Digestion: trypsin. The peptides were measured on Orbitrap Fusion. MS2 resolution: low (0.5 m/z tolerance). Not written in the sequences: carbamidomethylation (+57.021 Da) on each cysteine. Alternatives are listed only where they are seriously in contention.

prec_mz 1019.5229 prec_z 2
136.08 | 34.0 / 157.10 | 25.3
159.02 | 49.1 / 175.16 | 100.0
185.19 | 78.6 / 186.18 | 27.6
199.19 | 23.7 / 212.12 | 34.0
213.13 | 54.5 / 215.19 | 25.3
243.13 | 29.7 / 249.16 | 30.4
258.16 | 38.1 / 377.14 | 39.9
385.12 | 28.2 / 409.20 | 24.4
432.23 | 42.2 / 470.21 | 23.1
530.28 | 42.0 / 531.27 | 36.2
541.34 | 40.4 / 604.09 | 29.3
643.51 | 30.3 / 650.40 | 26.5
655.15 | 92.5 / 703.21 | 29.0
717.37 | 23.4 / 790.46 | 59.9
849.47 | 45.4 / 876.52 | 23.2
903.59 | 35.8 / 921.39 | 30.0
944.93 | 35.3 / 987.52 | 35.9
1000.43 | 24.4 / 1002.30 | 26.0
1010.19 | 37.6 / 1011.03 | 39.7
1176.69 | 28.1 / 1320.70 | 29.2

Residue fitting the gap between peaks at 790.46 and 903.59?
Gap of 113.13 observed, consistent with residue mass 113.08 for leucine or isoleucine (L/I).

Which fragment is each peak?
157.10 y1-H2O, 175.16 y1, 249.16 b2, 377.14 b4, 530.28 y4, 643.51 y5, 790.46 y6, 903.59 y7, 1010.19 precursor-H2O++, 1176.69 y10, 1320.70 y12

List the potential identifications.
M[+15.9949]TGALNNSGTTAIFINQLR
Conf.: very strong
Competing matches: -

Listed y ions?
y1, y4, y5, y6, y7, y10 and y12.